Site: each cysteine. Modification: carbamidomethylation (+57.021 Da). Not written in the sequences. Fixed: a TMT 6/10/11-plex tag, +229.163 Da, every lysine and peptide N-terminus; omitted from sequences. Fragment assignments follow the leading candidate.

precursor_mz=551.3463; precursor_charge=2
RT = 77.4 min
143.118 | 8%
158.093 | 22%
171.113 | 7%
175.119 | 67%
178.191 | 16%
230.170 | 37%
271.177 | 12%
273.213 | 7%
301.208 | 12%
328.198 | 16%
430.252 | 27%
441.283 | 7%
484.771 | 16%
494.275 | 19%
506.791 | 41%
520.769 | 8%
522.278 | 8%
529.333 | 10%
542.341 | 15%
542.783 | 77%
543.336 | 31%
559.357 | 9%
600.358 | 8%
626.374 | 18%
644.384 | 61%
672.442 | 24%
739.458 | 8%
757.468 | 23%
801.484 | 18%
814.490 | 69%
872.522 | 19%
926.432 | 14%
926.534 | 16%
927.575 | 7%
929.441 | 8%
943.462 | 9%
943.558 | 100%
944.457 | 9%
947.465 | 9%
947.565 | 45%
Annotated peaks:
mz,ion
814.49,b6
175.12,y1
644.38,b4
230.17,tag ion
543.34,b3
430.25,b2
672.44,y6
757.47,b5
158.09,y1-17
801.48,y7
626.37,b4-18
328.20,y3-17
542.34,precursor-18(2+)
271.18,y2-17
301.21,b1
559.36,y5
143.12,int LG-28
739.46,b5-18
441.28,y4-17
273.21,a1
171.11,int LG
927.58,b7
Proposed peptide: AELTLGLR (high)
Monoisotopic mass: 1100.6756 Da; Explained intensity: 54%; Backbone bonds with an ion: 7 of 7

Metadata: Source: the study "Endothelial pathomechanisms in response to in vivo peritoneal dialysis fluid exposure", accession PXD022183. The sample comes from Homo sapiens. Digestion: trypsin. Spectra from Q Exactive, fragmentation method HCD.